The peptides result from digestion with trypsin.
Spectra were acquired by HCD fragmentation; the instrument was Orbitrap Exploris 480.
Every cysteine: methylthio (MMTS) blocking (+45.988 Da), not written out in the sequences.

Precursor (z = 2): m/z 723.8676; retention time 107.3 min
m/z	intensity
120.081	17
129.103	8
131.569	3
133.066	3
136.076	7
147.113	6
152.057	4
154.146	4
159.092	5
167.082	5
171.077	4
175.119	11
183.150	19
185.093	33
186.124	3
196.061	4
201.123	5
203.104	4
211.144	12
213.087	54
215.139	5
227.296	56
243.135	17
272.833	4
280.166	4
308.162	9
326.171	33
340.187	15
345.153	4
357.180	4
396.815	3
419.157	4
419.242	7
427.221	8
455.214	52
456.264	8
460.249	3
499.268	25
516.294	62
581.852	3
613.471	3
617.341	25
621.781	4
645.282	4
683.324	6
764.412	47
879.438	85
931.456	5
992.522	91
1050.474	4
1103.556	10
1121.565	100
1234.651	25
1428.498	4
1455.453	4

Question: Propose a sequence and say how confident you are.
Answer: DPIEIDFTPPFR
Probability correct: 0.99
Other contenders: nothing close

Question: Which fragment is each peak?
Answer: {"175.119": "y_1 +R", "419.242": "y_3 +PF", "516.294": "y_4 +P", "617.341": "y_5 +T", "764.412": "y_6 +F", "879.438": "y_7 +D", "992.522": "y_8 +I", "1121.565": "y_9 +E", "1234.651": "y_10 +I", "213.087": "b_2 +DP", "326.171": "b_3 +I", "455.214": "b_4 +E", "683.324": "b_6 +ID", "499.268": "y_4-NH3", "1103.556": "y_9-H2O", "308.162": "b_3-H2O", "185.093": "a_2", "427.221": "a_4", "183.150": "int. PI-CO", "211.144": "int. PI", "215.139": "int. IE-CO", "243.135": "int. IE", "340.187": "int. PIE", "120.081": "imm. F"}

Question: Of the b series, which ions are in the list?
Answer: b2, b3, b4 and b6.

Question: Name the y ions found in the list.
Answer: y1, y3, y4, y5, y6, y7, y8, y9 and y10.

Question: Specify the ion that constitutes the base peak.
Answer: The peak at m/z 1121.565 belongs to y_9, i.e. the last 9 residues (EIDFTPPFR), charge 1+.

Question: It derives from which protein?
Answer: Lysine--tRNA ligase, cytoplasmic (At3g11710, Q9ZPI1), residues 417 to 428; the same sequence is also encoded elsewhere (other genes: 1).